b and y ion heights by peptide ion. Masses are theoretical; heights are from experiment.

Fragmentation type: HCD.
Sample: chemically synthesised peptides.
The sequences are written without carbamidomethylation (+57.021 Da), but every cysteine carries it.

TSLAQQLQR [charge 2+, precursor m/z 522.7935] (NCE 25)
#1 175.119 / 19 y1
#2 189.087 / 31 b2
#3 302.171 / 25 b3
#4 303.178 / 24 y2
#5 336.693 / 8 y5^2
#6 372.212 / 6 y6^2
#7 373.208 / 21 b4
#8 416.262 / 21 y3
#9 428.754 / 52 y7^2
#10 472.270 / 12 y8^2
#11 501.267 / 7 b5
#12 544.320 / 40 y4
#13 629.325 / 5 b6
#14 672.379 / 70 y5
#15 742.409 / 5 b7
#16 743.416 / 100 y6
#17 856.500 / 39 y7
#18 870.468 / 3 b8
#19 943.532 / 4 y8

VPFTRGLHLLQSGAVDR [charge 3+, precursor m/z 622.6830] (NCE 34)
#1 175.119 / 67 y1
#2 197.128 / 22 b2
#3 290.146 / 8 y2
#4 344.197 / 20 b3
#5 389.214 / 5 y3
#6 454.759 / 82 b8^2
#7 460.251 / 7 y4
#8 511.301 / 48 b9^2
#9 517.273 / 39 y5
#10 548.299 / 18 y10^2
#11 567.843 / 13 b10^2
#12 601.346 / 7 b5
#13 604.305 / 94 y6
#14 631.872 / 4 b11^2
#15 658.367 / 4 b6
#16 675.388 / 5 b12^2
#17 732.363 / 100 y7
#18 739.417 / 5 b14^2
#19 761.926 / 12 y14^2
#20 771.451 / 21 b7
#21 835.460 / 40 y15^2
#22 845.448 / 84 y8
#23 846.465 / 35 b16^2
#24 883.987 / 61 y16^2
#25 908.510 / 30 b8
#26 958.532 / 25 y9
#27 1021.594 / 5 b9
#28 1134.678 / 3 b10

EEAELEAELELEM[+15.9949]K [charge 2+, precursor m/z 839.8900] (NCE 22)
#1 147.113 / 26 y1
#2 259.092 / 23 b2
#3 423.191 / 26 y3
#4 459.172 / 19 b4
#5 572.256 / 30 b5
#6 665.317 / 21 y5
#7 710.847 / 21 y12^2
#8 778.401 / 46 y6
#9 907.444 / 39 y7
#10 978.481 / 72 y8
#11 1107.524 / 100 y9
#12 1143.505 / 23 b10
#13 1220.608 / 40 y10
#14 1420.688 / 18 y12

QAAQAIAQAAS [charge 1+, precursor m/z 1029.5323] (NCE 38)
#1 106.050 / 1 y1
#2 200.103 / 87 b2
#3 271.140 / 100 b3
#4 399.199 / 18 b4
#5 470.236 / 17 b5
#6 583.320 / 5 b6
#7 654.357 / 2 b7

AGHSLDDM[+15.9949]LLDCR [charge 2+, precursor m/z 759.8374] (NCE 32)
#1 175.119 / 10 y1
#2 266.125 / 53 b3
#3 335.150 / 100 y2
#4 353.157 / 31 b4
#5 450.177 / 14 y3
#6 466.241 / 9 b5
#7 563.261 / 17 y4
#8 581.268 / 10 b6
#9 676.345 / 9 y5
#10 695.808 / 25 y11^2
#11 696.295 / 14 b7
#12 724.319 / 5 y12^2
#13 823.380 / 10 y6
#14 938.407 / 16 y7
#15 1053.434 / 18 y8
#16 1166.518 / 22 y9
#17 1184.525 / 10 b11
#18 1253.550 / 40 y10

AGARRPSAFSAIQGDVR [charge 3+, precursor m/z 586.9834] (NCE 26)
#1 129.066 / 1 b2
#2 175.119 / 3 y1
#3 200.103 / 1 b3
#4 256.656 / 1 b5^2
#5 274.187 / 58 y2
#6 344.193 / 1 y6^2
#7 356.204 / 1 b4
#8 384.217 / 1 b8^2
#9 446.236 / 1 y4
#10 501.267 / 1 b10^2
#11 536.786 / 1 b11^2
#12 574.294 / 3 y5
#13 593.328 / 2 b12^2
#14 657.357 / 1 b13^2
#15 685.868 / 1 b14^2
#16 687.378 / 1 y6
#17 743.381 / 100 b15^2
#18 758.416 / 1 y7
#19 792.916 / 2 b16^2
#20 845.448 / 1 y8
#21 992.516 / 1 y9